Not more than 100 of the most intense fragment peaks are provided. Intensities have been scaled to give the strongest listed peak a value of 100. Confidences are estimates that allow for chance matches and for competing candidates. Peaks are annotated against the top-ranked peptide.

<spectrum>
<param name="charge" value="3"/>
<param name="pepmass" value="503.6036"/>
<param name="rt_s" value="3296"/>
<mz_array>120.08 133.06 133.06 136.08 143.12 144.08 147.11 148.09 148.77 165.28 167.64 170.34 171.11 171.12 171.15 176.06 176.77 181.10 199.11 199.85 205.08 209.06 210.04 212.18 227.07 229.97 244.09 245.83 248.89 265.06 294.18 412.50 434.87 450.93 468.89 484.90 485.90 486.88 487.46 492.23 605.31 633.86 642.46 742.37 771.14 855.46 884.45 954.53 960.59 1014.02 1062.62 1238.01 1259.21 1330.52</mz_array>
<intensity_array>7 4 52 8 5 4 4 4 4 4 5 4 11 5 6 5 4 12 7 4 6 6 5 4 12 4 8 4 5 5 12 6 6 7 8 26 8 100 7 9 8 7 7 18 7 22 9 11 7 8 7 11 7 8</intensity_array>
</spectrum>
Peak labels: 147.11 (y1 +K), 492.23 (y4 +ESE), 605.31 (y5 +L), 742.37 (y6 +H), 855.46 (y7 +L), 954.53 (y8 +V), 244.09 (b2 +DQ), 227.07 (b2-NH3)
Best hit: DQPTLVLHLESEK (0.99)
PTMs: none | Mass error: +0.5 ppm | Matched intensity: 17% | Bond coverage: 7 of 12 | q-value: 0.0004 | Organism: Candidatus Thiodictyon

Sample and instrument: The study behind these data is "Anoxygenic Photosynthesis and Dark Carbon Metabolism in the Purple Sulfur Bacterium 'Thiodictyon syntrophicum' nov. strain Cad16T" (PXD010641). Taxonomy: Candidatus Thiodictyon syntrophicum str. Cad16. Sample details: strain: Cad16T; genome: GCA_002813775.1; material: cells from in situ dialysis bag culture; medium: autotrophic Pfennig's medium II; setting: Lake Cadagno chemocline, in situ. For digestion, trypsin was used. Instrument used: Q Exactive. Fragmentation used: HCD.